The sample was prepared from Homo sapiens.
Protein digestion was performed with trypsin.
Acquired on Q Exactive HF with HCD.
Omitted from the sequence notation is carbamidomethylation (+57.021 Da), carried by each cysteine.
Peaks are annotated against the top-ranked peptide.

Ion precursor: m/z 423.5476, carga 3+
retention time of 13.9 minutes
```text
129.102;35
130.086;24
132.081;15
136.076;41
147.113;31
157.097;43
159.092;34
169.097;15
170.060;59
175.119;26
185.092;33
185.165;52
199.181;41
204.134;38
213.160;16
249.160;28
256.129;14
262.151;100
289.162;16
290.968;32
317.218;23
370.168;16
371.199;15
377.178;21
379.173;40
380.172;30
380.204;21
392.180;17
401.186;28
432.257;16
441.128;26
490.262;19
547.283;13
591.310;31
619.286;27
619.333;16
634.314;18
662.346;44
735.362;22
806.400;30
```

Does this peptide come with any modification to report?
No modifications to list.

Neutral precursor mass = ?
1267.621 Da, from (m/z − 1.00728) × 3.

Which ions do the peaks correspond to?
175.119,y1 +R
432.257,y3 +KE
547.283,y4 +D
634.314,y5 +S
735.362,y6 +T
806.400,y7 +A
136.076,imm(Y)
159.092,imm(W)

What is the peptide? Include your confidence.
WYLATSDKER
ID confidence: high

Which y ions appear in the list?
y1, y3, y4, y5, y6 and y7.

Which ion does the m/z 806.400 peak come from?
What appears at m/z 806.400 is y7, namely the last 7 residues (ATSDKER), charge 1+.

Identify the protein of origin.
AP-1 complex subunit sigma-1A (AP1S1, P61966), residues 19 to 28.